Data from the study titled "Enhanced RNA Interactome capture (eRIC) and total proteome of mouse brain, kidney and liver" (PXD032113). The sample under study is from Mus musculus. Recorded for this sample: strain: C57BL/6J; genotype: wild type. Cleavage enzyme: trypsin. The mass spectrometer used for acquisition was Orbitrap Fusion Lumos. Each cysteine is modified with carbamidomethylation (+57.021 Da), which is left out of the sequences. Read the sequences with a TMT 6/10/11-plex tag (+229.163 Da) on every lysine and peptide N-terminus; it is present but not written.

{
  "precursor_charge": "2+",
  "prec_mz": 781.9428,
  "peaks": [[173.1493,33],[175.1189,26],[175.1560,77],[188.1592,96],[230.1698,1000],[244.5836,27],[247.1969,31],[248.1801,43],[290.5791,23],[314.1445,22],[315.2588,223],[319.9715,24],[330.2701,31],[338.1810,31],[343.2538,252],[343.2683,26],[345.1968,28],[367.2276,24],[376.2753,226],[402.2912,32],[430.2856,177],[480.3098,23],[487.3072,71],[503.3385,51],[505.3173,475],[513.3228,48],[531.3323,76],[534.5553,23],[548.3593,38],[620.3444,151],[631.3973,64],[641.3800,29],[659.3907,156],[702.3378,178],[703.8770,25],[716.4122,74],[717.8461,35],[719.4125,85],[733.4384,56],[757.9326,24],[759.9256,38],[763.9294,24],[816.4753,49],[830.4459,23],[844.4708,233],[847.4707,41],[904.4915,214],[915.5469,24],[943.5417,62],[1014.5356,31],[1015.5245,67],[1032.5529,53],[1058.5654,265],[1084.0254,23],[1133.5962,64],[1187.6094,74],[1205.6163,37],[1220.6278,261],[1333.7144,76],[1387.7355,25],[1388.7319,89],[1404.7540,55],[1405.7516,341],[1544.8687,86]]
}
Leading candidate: LSTQGQVDEK (prob. 0.99)
PTMs: only the fixed ones
Molecular formula: C61[13C]8H117N15[15N]2O23
Calculated mass: 1561.8717 Da
Precursor mass error: -0.4 ppm
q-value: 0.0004
Protein: Serine/threonine-protein kinase SMG1 (Smg1, Q8BKX6)
Protein's organism: Mus musculus
Order not fixed by the main ion series: none
Explained peaks:
y1 +K	376.2753
y2 +E	505.3173
y3 +D	620.3444
y4 +V	719.4125
y5 +Q	847.4707
y6 +G	904.4915
y7 +Q	1032.5529
y8 +T	1133.5962
y9 +S	1220.6278
b1 +L	343.2538
b2 +S	430.2856
b3 +T	531.3323
b4 +Q	659.3907
b5 +G	716.4122
b6 +Q	844.4708
b7 +V	943.5417
b8 +D	1058.5654
b9 +E	1187.6094
y2-H2O	487.3072
y5-NH3	830.4459
y7-H2O	1014.5356
y7-NH3	1015.5245
b3-H2O	513.3228
b4-H2O	641.3800
a1	315.2588
a2	402.2912
a3	503.3385
a4	631.3973
a6	816.4753
a7	915.5469
QGQ internal	314.1445
whole tag	230.1698